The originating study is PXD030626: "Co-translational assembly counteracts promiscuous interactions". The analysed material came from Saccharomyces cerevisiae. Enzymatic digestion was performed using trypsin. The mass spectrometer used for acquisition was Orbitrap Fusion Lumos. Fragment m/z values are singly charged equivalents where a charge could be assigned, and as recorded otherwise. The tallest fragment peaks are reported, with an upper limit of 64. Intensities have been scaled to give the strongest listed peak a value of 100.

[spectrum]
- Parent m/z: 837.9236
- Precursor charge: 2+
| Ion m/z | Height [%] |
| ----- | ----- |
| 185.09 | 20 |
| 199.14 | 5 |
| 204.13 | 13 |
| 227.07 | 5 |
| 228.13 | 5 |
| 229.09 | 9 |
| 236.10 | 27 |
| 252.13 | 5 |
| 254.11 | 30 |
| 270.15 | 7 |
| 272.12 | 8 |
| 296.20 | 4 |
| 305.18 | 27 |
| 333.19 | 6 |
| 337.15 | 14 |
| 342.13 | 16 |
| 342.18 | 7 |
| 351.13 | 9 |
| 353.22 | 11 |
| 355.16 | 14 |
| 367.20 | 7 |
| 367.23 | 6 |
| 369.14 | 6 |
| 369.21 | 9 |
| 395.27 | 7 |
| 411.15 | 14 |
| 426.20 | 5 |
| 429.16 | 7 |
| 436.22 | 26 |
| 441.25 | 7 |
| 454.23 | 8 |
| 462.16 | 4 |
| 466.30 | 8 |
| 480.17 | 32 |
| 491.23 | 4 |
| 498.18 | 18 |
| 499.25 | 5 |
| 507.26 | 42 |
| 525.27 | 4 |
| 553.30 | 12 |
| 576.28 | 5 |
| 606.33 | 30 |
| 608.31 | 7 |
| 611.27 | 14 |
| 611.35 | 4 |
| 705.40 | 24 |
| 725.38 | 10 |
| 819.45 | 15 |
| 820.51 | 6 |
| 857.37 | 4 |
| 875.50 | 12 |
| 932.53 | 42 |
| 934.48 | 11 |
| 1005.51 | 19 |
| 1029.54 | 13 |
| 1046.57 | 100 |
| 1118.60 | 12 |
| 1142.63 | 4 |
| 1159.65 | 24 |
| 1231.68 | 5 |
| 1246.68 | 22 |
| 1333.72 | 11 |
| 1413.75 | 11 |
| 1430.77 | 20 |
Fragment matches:
  204.13 y2
  305.18 y3
  436.22 y4
  507.26 y5
  606.33 y6
  705.40 y7
  875.50 y9
  932.53 y10
  1046.57 y11
  1159.65 y12
  1246.68 y13
  1333.72 y14
  1430.77 y15
  342.13 b3
  429.16 b4
  857.37 b9
  1029.54 y11-NH3
  1142.63 y12-NH3
  1413.75 y15-NH3
  227.07 b2-H2O
  411.15 b4-H2O
  498.18 b5-H2O
  611.27 b6-H2O
  185.09 internal-PS
  199.14 internal-VV
  228.13 internal-IN
  229.09 internal-NGG
  254.11 internal-PSS-H2O
  272.12 internal-PSS
  342.18 internal-INGG
  499.25 internal-PSSIN
Interpretation: (+42.01)-SDPSSINGGIVVAMTGK [0.99]
Mods: acetylation on the N-terminus | Molecular formula: C70H119N19O26S | Calculated mass: 1673.8294 Da | Error: +1.9 ppm | Explained intensity: 66% | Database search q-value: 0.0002 | Protein: Proteasome subunit beta type-3 (PUP3, P25451) | Location: 2-18 | Precursor neutral mass: 1673.833 Da